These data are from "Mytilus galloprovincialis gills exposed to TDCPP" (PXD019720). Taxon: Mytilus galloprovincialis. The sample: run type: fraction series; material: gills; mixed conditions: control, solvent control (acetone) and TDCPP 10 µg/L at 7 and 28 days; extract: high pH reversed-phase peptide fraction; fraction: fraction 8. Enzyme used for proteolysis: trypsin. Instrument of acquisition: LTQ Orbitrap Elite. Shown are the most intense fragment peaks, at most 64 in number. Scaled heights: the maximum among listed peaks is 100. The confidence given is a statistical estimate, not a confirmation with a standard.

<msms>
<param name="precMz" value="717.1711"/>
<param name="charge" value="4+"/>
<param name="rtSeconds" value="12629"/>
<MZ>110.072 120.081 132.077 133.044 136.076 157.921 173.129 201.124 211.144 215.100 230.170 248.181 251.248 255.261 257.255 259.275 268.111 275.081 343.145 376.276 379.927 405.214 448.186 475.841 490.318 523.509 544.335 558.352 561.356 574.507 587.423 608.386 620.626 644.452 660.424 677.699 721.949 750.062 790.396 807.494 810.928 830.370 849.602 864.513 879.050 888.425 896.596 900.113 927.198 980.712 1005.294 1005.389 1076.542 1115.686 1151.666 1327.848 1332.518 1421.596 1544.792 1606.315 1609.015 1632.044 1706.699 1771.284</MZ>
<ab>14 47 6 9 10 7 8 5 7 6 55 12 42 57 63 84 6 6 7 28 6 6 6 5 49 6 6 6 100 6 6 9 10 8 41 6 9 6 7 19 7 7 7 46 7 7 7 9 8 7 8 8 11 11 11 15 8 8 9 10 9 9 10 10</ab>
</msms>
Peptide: [+229.1629]-K[+229.1629]GPFLNVINC[+57.0215]ISSLGFVANK[+229.1629] [very high, 99%]
Elemental formula: C123[13C]12H220N29[15N]3O33S
Mass error: -0.1 ppm
Intensity explained: 44%
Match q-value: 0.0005
Precursor neutral mass: 2864.655 Da
Residues the ladder does not order: P3-N6, V7-I8, N9-I11, S12-L14
Peak assignments:
561.356: y3
230.170: tag ion
490.318: y2
120.081: Imm-F
864.513: y6
660.424: y4
376.276: y1
807.494: y5
1327.848: b8
1151.666: y9
133.044: Imm-C(cam)
644.452: b2
544.335: y3-17
587.423: b1
558.352: b6^2
448.186: internal C[+57.0215]ISS
405.214: internal SLGF